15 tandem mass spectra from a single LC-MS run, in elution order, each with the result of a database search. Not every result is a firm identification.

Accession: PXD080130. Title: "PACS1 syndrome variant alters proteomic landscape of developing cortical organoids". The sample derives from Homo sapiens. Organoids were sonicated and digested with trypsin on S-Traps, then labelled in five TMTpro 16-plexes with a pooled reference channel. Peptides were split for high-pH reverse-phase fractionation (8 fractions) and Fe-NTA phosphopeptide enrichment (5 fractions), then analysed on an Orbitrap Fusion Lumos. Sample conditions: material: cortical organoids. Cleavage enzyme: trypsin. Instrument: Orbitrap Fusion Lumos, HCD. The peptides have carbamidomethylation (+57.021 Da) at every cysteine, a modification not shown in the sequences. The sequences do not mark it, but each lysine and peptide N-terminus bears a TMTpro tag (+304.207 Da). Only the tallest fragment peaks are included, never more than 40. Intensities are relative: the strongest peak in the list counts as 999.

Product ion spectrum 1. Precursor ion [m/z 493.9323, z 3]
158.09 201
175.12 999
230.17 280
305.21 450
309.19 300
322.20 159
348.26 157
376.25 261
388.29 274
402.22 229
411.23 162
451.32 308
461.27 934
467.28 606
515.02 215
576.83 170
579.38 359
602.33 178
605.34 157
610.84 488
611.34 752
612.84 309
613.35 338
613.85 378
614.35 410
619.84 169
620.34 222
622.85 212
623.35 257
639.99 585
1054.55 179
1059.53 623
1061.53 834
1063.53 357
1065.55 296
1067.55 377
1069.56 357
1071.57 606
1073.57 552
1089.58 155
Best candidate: SRS[Phospho]ADGAK (confidence 0.65) / S[Phospho]RSADGAK (confidence 0.20)
The doubt is over which residue is modified.
Fragment ions (best match):
158.09 201 none
175.12 999 none
230.17 280 none
305.21 450 tag ion
309.19 300 b3-H3PO4 2+
322.20 159 none
348.26 157 none
376.25 261 none
388.29 274 none
402.22 229 b5-H3PO4 2+
411.23 162 none
451.32 308 y1
461.27 934 precursor-H3PO4 3+
467.28 606 none
515.02 215 none
576.83 170 none
579.38 359 y3
602.33 178 none
605.34 157 none
610.84 488 none
611.34 752 none
612.84 309 none
613.35 338 none
613.85 378 none
614.35 410 none
619.84 169 none
620.34 222 none
622.85 212 none
623.35 257 none
639.99 585 none
1054.55 179 none
1059.53 623 none
1061.53 834 none
1063.53 357 none
1065.55 296 none
1067.55 377 none
1069.56 357 none
1071.57 606 none
1073.57 552 none
1089.58 155 none

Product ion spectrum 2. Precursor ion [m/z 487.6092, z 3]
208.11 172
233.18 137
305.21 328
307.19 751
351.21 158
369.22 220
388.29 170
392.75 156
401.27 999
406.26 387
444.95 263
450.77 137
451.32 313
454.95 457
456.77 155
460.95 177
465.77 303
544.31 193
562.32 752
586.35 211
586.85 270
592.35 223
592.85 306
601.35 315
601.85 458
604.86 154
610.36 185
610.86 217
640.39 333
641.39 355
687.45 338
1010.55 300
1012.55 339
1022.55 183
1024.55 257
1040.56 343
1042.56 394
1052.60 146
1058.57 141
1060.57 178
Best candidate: TSS[Phospho]PPRK (confidence 0.65) / TS[Phospho]SPPRK (confidence 0.30)
The doubt is over which residue is modified.
Fragment ions (best match):
208.11 172 none
233.18 137 none
305.21 328 tag ion
307.19 751 none
351.21 158 int PPR
369.22 220 none
388.29 170 none
392.75 156 y4-NH3 2+
401.27 999 y4 2+
406.26 387 b1
444.95 263 none
450.77 137 none
451.32 313 y1
454.95 457 precursor-H3PO4 3+
456.77 155 b6-H3PO4 2+
460.95 177 none
465.77 303 none
544.31 193 none
562.32 752 b3-H3PO4
586.35 211 none
586.85 270 none
592.35 223 none
592.85 306 none
601.35 315 none
601.85 458 none
604.86 154 none
610.36 185 none
610.86 217 none
640.39 333 none
641.39 355 none
687.45 338 y3-NH3
1010.55 300 none
1012.55 339 none
1022.55 183 none
1024.55 257 none
1040.56 343 none
1042.56 394 none
1052.60 146 none
1058.57 141 none
1060.57 178 none

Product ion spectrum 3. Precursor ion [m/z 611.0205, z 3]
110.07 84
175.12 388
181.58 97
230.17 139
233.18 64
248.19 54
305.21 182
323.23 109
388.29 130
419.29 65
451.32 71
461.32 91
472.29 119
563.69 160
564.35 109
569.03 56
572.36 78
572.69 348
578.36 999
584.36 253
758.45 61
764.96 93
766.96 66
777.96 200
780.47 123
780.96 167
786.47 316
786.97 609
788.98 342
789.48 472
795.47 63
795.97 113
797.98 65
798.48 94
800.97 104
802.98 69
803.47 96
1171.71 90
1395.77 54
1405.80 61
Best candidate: RT[Phospho]PSTKPTVR (confidence 0.40) / RTPS[Phospho]TKPTVR (confidence 0.30) / RTPST[Phospho]KPTVR (confidence 0.20)
The doubt is over which residue is modified.
Fragment ions (best match):
110.07 84 none
175.12 388 y1
181.58 97 none
230.17 139 none
233.18 64 none
248.19 54 none
305.21 182 tag ion
323.23 109 none
388.29 130 none
419.29 65 none
451.32 71 none
461.32 91 b1
472.29 119 y4
563.69 160 none
564.35 109 none
569.03 56 none
572.36 78 none
572.69 348 none
578.36 999 precursor-H3PO4 3+
584.36 253 none
758.45 61 none
764.96 93 none
766.96 66 none
777.96 200 none
780.47 123 none
780.96 167 none
786.47 316 none
786.97 609 none
788.98 342 none
789.48 472 none
795.47 63 none
795.97 113 none
797.98 65 none
798.48 94 none
800.97 104 none
802.98 69 none
803.47 96 none
1171.71 90 y8-H2O
1395.77 54 none
1405.80 61 none

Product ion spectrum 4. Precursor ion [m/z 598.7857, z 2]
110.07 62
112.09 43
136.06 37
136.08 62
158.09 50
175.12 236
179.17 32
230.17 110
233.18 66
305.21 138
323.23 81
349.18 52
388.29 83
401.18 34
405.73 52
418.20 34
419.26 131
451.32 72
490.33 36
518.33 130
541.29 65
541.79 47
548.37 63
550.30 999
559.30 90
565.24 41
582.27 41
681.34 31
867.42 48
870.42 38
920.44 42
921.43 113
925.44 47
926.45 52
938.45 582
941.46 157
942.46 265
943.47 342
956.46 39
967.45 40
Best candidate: NVYS[Phospho]SSR (confidence 0.80) / NVY[Phospho]SSSR (confidence 0.10)
The doubt is over which residue is modified.
Fragment ions (best match):
110.07 62 none
112.09 43 imm R-NH3
136.06 37 none
136.08 62 imm Y
158.09 50 y1-NH3
175.12 236 y1
179.17 32 none
230.17 110 none
233.18 66 none
305.21 138 tag ion
323.23 81 none
349.18 52 y3
388.29 83 none
401.18 34 none
405.73 52 none
418.20 34 y4-H3PO4
419.26 131 b1
451.32 72 none
490.33 36 a2
518.33 130 b2
541.29 65 none
541.79 47 none
548.37 63 none
550.30 999 none
559.30 90 none
565.24 41 none
582.27 41 none
681.34 31 none
867.42 48 none
870.42 38 none
920.44 42 none
921.43 113 none
925.44 47 none
926.45 52 none
938.45 582 none
941.46 157 none
942.46 265 none
943.47 342 none
956.46 39 none
967.45 40 none

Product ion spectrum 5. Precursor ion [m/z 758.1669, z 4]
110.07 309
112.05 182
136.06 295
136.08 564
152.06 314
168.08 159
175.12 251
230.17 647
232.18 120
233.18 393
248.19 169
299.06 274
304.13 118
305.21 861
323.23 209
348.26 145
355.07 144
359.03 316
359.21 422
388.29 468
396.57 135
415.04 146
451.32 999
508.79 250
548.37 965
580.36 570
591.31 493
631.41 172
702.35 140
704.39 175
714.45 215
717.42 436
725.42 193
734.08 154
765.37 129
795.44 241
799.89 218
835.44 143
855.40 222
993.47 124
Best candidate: NGDICETSGKPKTT[Phospho]PK (confidence 0.75) / NGDICETSGKPKT[Phospho]TPK (confidence 0.10)
The doubt is over which residue is modified.
Fragment ions (best match):
110.07 309 none
112.05 182 none
136.06 295 none
136.08 564 none
152.06 314 none
168.08 159 none
175.12 251 none
230.17 647 none
232.18 120 none
233.18 393 none
248.19 169 none
299.06 274 none
304.13 118 none
305.21 861 tag ion
323.23 209 none
348.26 145 none
355.07 144 none
359.03 316 none
359.21 422 none
388.29 468 none
396.57 135 none
415.04 146 none
451.32 999 y1
508.79 250 none
548.37 965 y2
580.36 570 none
591.31 493 b3
631.41 172 y3-H3PO4
702.35 140 none
704.39 175 b4
714.45 215 none
717.42 436 none
725.42 193 none
734.08 154 b12 3+
765.37 129 none
795.44 241 none
799.89 218 none
835.44 143 none
855.40 222 none
993.47 124 b6

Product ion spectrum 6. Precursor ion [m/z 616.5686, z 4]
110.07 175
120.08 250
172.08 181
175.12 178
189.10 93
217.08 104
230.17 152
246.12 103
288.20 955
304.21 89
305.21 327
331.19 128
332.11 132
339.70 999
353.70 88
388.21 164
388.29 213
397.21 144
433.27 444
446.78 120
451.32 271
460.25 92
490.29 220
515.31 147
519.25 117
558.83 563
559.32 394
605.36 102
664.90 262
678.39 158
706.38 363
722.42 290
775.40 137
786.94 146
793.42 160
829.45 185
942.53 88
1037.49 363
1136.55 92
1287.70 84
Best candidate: QGS[Phospho]FSEDVISHKGDLR (confidence 0.98)
Fragment ions:
110.07 175 imm H
120.08 250 imm F
172.08 181 none
175.12 178 y1
189.10 93 none
217.08 104 int SE
230.17 152 none
246.12 103 none
288.20 955 y2
304.21 89 none
305.21 327 tag ion
331.19 128 none
332.11 132 int SED
339.70 999 none
353.70 88 none
388.21 164 none
388.29 213 none
397.21 144 none
433.27 444 b1
446.78 120 y5 2+
451.32 271 none
460.25 92 y4
490.29 220 b2
515.31 147 y6 2+
519.25 117 none
558.83 563 y7 2+
559.32 394 b3-H3PO4
605.36 102 int KGD
664.90 262 y9 2+
678.39 158 none
706.38 363 b4-H3PO4
722.42 290 y10 2+
775.40 137 none
786.94 146 y11 2+
793.42 160 b5-H3PO4
829.45 185 none
942.53 88 none
1037.49 363 b7-H3PO4
1136.55 92 b8-H3PO4
1287.70 84 none

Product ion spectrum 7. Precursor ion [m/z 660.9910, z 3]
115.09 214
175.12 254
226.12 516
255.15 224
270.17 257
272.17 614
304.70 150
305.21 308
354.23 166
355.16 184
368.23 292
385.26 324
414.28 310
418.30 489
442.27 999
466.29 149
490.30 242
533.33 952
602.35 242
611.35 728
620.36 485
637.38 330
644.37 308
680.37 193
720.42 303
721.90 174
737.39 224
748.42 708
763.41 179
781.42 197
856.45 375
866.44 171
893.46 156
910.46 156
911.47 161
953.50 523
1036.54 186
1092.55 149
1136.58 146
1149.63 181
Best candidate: LDSQPQETS[Phospho]PELPR (confidence 0.98)
Fragment ions:
115.09 214 none
175.12 254 y1
226.12 516 int QP
255.15 224 y2-NH3
270.17 257 none
272.17 614 y2
304.70 150 none
305.21 308 tag ion
354.23 166 none
355.16 184 int PQE
368.23 292 y3-NH3
385.26 324 y3
414.28 310 none
418.30 489 b1
442.27 999 none
466.29 149 none
490.30 242 none
533.33 952 b2
602.35 242 b3-H2O
611.35 728 y5
620.36 485 b3
637.38 330 none
644.37 308 none
680.37 193 y6-H3PO4
720.42 303 a4
721.90 174 none
737.39 224 none
748.42 708 b4
763.41 179 none
781.42 197 y7-H3PO4
856.45 375 none
866.44 171 none
893.46 156 none
910.46 156 y8-H3PO4
911.47 161 y8-H3PO4 isotope
953.50 523 none
1036.54 186 none
1092.55 149 none
1136.58 146 none
1149.63 181 none

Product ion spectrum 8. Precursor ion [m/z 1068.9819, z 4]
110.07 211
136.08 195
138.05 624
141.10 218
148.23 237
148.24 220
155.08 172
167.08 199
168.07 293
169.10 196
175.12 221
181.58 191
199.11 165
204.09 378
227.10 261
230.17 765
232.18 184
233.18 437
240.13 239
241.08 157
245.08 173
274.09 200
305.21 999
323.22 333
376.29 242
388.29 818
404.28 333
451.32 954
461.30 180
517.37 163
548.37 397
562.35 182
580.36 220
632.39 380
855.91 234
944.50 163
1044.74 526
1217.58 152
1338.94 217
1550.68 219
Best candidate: VLDEEGSEREFDEDS[Phospho]DEKEEEEDTYEK (confidence 0.70) / VLDEEGSEREFDEDSDEKEEEEDTY[Phospho]EK (confidence 0.10) / VLDEEGS[Phospho]EREFDEDSDEKEEEEDTYEK (confidence 0.05) / VLDEEGSEREFDEDSDEKEEEEDT[Phospho]YEK (confidence 0.05)
The doubt is over which residue is modified.
Fragment ions (best match):
110.07 211 none
136.08 195 imm Y
138.05 624 none
141.10 218 none
148.23 237 none
148.24 220 none
155.08 172 none
167.08 199 none
168.07 293 none
169.10 196 none
175.12 221 none
181.58 191 none
199.11 165 none
204.09 378 none
227.10 261 none
230.17 765 none
232.18 184 none
233.18 437 none
240.13 239 none
241.08 157 none
245.08 173 none
274.09 200 none
305.21 999 tag ion
323.22 333 none
376.29 242 a1
388.29 818 none
404.28 333 b1
451.32 954 y1
461.30 180 none
517.37 163 b2
548.37 397 none
562.35 182 y2-H2O
580.36 220 y2
632.39 380 b3
855.91 234 b12 2+
944.50 163 none
1044.74 526 none
1217.58 152 y7
1338.94 217 none
1550.68 219 none

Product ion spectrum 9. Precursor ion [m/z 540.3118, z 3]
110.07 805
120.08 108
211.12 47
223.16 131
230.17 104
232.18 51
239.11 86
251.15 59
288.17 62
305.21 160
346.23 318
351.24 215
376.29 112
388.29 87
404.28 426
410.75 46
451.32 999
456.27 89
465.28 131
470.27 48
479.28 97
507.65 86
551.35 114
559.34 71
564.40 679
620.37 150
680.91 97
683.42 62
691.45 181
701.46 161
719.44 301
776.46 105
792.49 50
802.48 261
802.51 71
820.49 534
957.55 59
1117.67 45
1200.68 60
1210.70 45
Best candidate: VFS[Phospho]VTHIK (confidence 0.99)
Fragment ions:
110.07 805 imm H
120.08 108 imm F
211.12 47 int TH-CO
223.16 131 int HI-CO
230.17 104 none
232.18 51 none
239.11 86 int TH
251.15 59 int HI
288.17 62 none
305.21 160 tag ion
346.23 318 none
351.24 215 y3 2+
376.29 112 a1
388.29 87 none
404.28 426 b1
410.75 46 none
451.32 999 y1
456.27 89 none
465.28 131 none
470.27 48 none
479.28 97 b6-H3PO4 2+
507.65 86 precursor-H3PO4 3+
551.35 114 b2
559.34 71 y7-H3PO4 2+
564.40 679 y2
620.37 150 b3-H3PO4
680.91 97 none
683.42 62 none
691.45 181 none
701.46 161 y3
719.44 301 b4-H3PO4
776.46 105 none
792.49 50 none
802.48 261 none
802.51 71 y4
820.49 534 b5-H3PO4
957.55 59 b6-H3PO4
1117.67 45 y7-H3PO4
1200.68 60 none
1210.70 45 none

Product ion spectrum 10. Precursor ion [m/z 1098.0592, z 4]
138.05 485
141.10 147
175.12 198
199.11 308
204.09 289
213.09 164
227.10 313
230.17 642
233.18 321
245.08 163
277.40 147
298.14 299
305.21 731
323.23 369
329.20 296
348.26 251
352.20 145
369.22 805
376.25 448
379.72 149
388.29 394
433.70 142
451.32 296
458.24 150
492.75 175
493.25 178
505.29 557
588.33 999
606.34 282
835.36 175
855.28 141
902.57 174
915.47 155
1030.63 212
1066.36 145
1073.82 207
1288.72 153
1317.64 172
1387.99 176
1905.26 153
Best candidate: AET[Phospho]PTESVSEPEVATKQELQEEEEQTKPPR (confidence 0.55) / AETPT[Phospho]ESVSEPEVATKQELQEEEEQTKPPR (confidence 0.30)
The doubt is over which residue is modified.
Fragment ions (best match):
138.05 485 none
141.10 147 none
175.12 198 y1
199.11 308 none
204.09 289 none
213.09 164 none
227.10 313 none
230.17 642 none
233.18 321 none
245.08 163 none
277.40 147 none
298.14 299 none
305.21 731 tag ion
323.23 369 none
329.20 296 none
348.26 251 a1
352.20 145 y3-NH3
369.22 805 y3
376.25 448 b1
379.72 149 none
388.29 394 none
433.70 142 none
451.32 296 none
458.24 150 none
492.75 175 none
493.25 178 none
505.29 557 b2
588.33 999 b3-H3PO4
606.34 282 none
835.36 175 none
855.28 141 none
902.57 174 y5
915.47 155 b6-H3PO4
1030.63 212 y6
1066.36 145 none
1073.82 207 none
1288.72 153 y8
1317.64 172 b10-H3PO4
1387.99 176 none
1905.26 153 none

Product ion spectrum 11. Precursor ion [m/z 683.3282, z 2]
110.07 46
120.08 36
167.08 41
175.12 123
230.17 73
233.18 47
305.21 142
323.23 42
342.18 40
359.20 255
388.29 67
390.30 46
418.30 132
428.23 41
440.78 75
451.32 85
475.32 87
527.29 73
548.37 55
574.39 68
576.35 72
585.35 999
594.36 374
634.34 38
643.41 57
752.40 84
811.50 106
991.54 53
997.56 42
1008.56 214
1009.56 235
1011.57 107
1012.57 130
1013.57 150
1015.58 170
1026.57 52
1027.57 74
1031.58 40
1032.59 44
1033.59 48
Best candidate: LGVS[Phospho]VS[Phospho]PSR (confidence 0.99)
Fragment ions:
110.07 46 none
120.08 36 none
167.08 41 none
175.12 123 y1
230.17 73 none
233.18 47 none
305.21 142 tag ion
323.23 42 none
342.18 40 y3-NH3
359.20 255 y3
388.29 67 none
390.30 46 a1
418.30 132 b1
428.23 41 y4-H3PO4
440.78 75 none
451.32 85 none
475.32 87 b2
527.29 73 y5-H3PO4
548.37 55 none
574.39 68 b3
576.35 72 none
585.35 999 none
594.36 374 none
634.34 38 precursor-H3PO4 2+
643.41 57 b4-H3PO4
752.40 84 none
811.50 106 none
991.54 53 none
997.56 42 none
1008.56 214 none
1009.56 235 none
1011.57 107 none
1012.57 130 none
1013.57 150 none
1015.58 170 none
1026.57 52 none
1027.57 74 none
1031.58 40 none
1032.59 44 none
1033.59 48 none

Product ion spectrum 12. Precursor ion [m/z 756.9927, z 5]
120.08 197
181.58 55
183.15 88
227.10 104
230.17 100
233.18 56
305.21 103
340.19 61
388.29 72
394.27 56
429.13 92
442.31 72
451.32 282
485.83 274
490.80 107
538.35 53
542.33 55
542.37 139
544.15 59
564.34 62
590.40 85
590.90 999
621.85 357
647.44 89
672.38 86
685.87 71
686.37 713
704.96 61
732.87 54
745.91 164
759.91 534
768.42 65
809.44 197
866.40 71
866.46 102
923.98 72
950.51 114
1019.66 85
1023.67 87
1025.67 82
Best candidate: KGGEFDEFVNDDT[Phospho]DDDLPISKK (confidence 0.99)
Fragment ions:
120.08 197 imm F
181.58 55 none
183.15 88 none
227.10 104 none
230.17 100 none
233.18 56 none
305.21 103 tag ion
340.19 61 none
388.29 72 none
394.27 56 y5 3+
429.13 92 none
442.31 72 y2 2+
451.32 282 y1
485.83 274 y3 2+
490.80 107 b4 2+
538.35 53 none
542.33 55 none
542.37 139 y4 2+
544.15 59 none
564.34 62 b5 2+
590.40 85 none
590.90 999 y5 2+
621.85 357 b6 2+
647.44 89 y6 2+
672.38 86 none
685.87 71 none
686.37 713 b7 2+
704.96 61 y7 2+
732.87 54 none
745.91 164 none
759.91 534 b8 2+
768.42 65 none
809.44 197 b9 2+
866.40 71 none
866.46 102 b10 2+
923.98 72 b11 2+
950.51 114 none
1019.66 85 none
1023.67 87 none
1025.67 82 none

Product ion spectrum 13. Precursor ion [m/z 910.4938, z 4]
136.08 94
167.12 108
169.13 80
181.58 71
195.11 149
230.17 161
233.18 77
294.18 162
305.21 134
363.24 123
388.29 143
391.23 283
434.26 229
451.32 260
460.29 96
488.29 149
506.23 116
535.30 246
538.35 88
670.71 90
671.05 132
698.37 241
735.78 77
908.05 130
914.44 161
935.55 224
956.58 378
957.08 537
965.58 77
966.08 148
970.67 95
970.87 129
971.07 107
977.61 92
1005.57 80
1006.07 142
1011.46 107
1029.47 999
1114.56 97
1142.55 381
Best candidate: ETYTDDLPPPPVPPPAIKS[Phospho]PTAQSK (confidence 0.90)
Fragment ions:
136.08 94 imm Y
167.12 108 int PP-CO
169.13 80 none
181.58 71 none
195.11 149 int PP
230.17 161 none
233.18 77 none
294.18 162 int PPV
305.21 134 tag ion
363.24 123 none
388.29 143 none
391.23 283 int PPPV
434.26 229 b1
451.32 260 y1
460.29 96 none
488.29 149 int PPPPV
506.23 116 none
535.30 246 b2
538.35 88 y2
670.71 90 y13 3+
671.05 132 y13 3+ isotope
698.37 241 b3
735.78 77 none
908.05 130 y12-H3PO4 2+
914.44 161 b5
935.55 224 y6
956.58 378 y13-H3PO4 2+
957.08 537 y13-H3PO4 2+ isotope
965.58 77 none
966.08 148 none
970.67 95 none
970.87 129 none
971.07 107 none
977.61 92 none
1005.57 80 y13 2+
1006.07 142 y13 2+ isotope
1011.46 107 b6-H2O
1029.47 999 b6
1114.56 97 a7
1142.55 381 b7

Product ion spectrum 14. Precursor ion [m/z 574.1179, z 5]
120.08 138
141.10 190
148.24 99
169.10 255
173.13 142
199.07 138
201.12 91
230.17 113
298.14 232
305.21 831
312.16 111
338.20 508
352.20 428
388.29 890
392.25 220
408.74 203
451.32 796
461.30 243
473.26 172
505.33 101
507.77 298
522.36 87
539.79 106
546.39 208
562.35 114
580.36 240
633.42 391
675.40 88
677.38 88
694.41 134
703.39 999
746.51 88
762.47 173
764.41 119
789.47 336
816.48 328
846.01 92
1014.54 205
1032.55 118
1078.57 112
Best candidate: SLS[Phospho]ELESLKLPAESNEK (confidence 0.99)
Fragment ions:
120.08 138 none
141.10 190 none
148.24 99 none
169.10 255 none
173.13 142 none
199.07 138 none
201.12 91 none
230.17 113 none
298.14 232 int PAE
305.21 831 tag ion
312.16 111 none
338.20 508 none
352.20 428 none
388.29 890 none
392.25 220 b1
408.74 203 none
451.32 796 y1
461.30 243 none
473.26 172 none
505.33 101 b2
507.77 298 none
522.36 87 none
539.79 106 y7 2+
546.39 208 none
562.35 114 y2-H2O
580.36 240 y2
633.42 391 int SLK
675.40 88 none
677.38 88 y3-NH3
694.41 134 y3
703.39 999 b4-H3PO4
746.51 88 int SLKL
762.47 173 int ESLK
764.41 119 y4-NH3
789.47 336 b9-H3PO4 2+
816.48 328 b5-H3PO4
846.01 92 b10-H3PO4 2+
1014.54 205 none
1032.55 118 b7-H3PO4
1078.57 112 y7

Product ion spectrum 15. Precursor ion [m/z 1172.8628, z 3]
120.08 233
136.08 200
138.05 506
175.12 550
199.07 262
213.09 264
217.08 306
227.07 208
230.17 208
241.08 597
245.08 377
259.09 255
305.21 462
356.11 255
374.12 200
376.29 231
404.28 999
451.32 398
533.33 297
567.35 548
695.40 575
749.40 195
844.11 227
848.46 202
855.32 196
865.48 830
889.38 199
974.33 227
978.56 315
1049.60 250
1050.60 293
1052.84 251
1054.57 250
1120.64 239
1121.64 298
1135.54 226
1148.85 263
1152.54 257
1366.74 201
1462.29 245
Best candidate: VYQTS[Phospho]PTDEDEEDEESSAAALFTSELLR (confidence 0.75) / VYQT[Phospho]SPTDEDEEDEESSAAALFTSELLR (confidence 0.05)
The doubt is over which residue is modified.
Fragment ions (best match):
120.08 233 imm F
136.08 200 imm Y
138.05 506 none
175.12 550 y1
199.07 262 none
213.09 264 none
217.08 306 none
227.07 208 none
230.17 208 none
241.08 597 none
245.08 377 none
259.09 255 none
305.21 462 tag ion
356.11 255 int EDE-H2O
374.12 200 int EDE
376.29 231 a1
404.28 999 b1
451.32 398 none
533.33 297 none
567.35 548 b2
695.40 575 b3
749.40 195 none
844.11 227 none
848.46 202 none
855.32 196 none
865.48 830 y7
889.38 199 none
974.33 227 none
978.56 315 y8
1049.60 250 y9
1050.60 293 y9 isotope
1052.84 251 none
1054.57 250 none
1120.64 239 y10
1121.64 298 y10 isotope
1135.54 226 none
1148.85 263 none
1152.54 257 none
1366.74 201 none
1462.29 245 none